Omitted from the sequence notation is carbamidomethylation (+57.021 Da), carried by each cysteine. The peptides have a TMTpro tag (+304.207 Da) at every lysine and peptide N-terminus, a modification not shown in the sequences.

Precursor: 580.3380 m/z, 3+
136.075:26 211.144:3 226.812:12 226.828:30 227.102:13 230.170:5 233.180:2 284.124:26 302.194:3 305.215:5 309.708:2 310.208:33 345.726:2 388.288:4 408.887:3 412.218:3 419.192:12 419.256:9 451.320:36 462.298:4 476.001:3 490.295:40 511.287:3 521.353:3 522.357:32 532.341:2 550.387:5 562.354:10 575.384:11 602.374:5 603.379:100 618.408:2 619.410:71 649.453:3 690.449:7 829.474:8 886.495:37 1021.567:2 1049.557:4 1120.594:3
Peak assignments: 451.320 y1+ +K | 522.357 y2+ +A | 619.410 y3+ +P | 310.208 y3++ | 690.449 y4+ +A | 345.726 y4++ | 419.256 b1+ +N | 490.295 b2+ +A | 603.379 b3+ +L | 829.474 b5+ +PE | 886.495 b6+ +G | 1049.557 b7+ +Y | 1120.594 b8+ +A | 1021.567 y7-H2O+ | 511.287 y7-H2O++ | 462.298 a2+ | 575.384 a3+ | 211.144 internal LP | 227.102 internal PE | 284.124 internal PEG | 136.075 imm Y | 305.215 cleaved tag
What it could be:
  NALPEGYAPAK [high, 99%]
PTMs: only the fixed ones
Elemental formula: C67[13C]14H129N15[15N]4O22
Monoisotopic mass: 1737.9911 Da
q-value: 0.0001
Order not shown by the fragments: P4-E5

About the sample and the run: Enzymatic digestion was performed using trypsin. The peptides were measured on Orbitrap Fusion Lumos.